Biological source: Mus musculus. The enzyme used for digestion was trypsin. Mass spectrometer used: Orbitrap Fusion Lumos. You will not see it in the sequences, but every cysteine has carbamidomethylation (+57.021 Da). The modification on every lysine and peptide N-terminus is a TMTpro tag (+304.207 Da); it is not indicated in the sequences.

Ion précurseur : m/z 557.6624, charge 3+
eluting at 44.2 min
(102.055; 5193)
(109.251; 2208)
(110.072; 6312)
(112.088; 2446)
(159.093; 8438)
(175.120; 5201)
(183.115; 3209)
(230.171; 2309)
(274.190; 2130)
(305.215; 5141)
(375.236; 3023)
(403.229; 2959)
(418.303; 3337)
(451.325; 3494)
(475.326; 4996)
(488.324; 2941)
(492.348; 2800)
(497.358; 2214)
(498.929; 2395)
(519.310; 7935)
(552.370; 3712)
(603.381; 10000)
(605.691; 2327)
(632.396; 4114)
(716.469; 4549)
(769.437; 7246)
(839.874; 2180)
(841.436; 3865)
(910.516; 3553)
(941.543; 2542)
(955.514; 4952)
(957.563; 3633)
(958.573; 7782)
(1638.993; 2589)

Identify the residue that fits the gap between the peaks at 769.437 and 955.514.
Observed difference: 186.077. Matching residue: tryptophan (W). Residue mass: 186.079.

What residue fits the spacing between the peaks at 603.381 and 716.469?
Between the peaks lies a gap of 113.088, matching leucine or isoleucine (L/I), for which the residue mass is 113.084.

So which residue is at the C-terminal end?
Arginine [R].

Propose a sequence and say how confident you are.
LGQLWGSHLISR - 0.99

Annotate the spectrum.
Imm-H (110.072), Imm-R-NH3 (112.088), Imm-W (159.093), y1 (175.120), cleaved tag (305.215), y3 (375.236), b1 (418.303), b2 (475.326), y4 (488.324), b3 (603.381), b4 (716.469), y7 (769.437), b6-H2O (941.543), y8 (955.514)